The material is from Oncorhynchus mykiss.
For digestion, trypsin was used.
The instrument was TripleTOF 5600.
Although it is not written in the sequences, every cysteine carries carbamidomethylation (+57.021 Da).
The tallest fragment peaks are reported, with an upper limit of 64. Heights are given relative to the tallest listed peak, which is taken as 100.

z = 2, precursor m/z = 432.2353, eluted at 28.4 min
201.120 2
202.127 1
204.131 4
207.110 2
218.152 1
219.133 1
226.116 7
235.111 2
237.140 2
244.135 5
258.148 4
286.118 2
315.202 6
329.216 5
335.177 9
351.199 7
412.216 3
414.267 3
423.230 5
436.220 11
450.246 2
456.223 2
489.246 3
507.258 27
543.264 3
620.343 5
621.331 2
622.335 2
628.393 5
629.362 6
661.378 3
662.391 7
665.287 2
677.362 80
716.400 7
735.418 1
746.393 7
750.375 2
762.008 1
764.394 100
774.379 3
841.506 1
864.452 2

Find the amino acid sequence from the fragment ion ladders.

Precursor at m/z 432.2353 and 2+, hence neutral mass 862.456 Da.

y-ion ladder, read starting at the C-terminus, from H2O plus a proton (19.018):
y2 204.131: +185.113 = possibly G + K
y3 335.177: +131.046 = M
y4 436.220: +101.043 = T
y5 507.258: +71.038 = A
y6 620.343: +113.085 = L/I
y7 677.362: +57.019 = G
y8 764.394: +87.032 = S
Delta mass, final y ion to intact peptide (MH+): 99.07 = V

Sequence with mass gaps: VSGLATM<185.113>. Each L may be isoleucine.

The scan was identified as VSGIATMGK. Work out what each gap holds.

Gap 185.113 -> GK (185.116)
Whole peptide: calculated 862.458 Da, measured 862.456.

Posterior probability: 0.99
Fragment annotation:
204.131 y2
226.116 b3-H2O
335.177 y3
423.230 precursor-H2O^2+
436.220 y4
489.246 y5-H2O
507.258 y5
620.343 y6
677.362 y7
746.393 y8-H2O
764.394 y8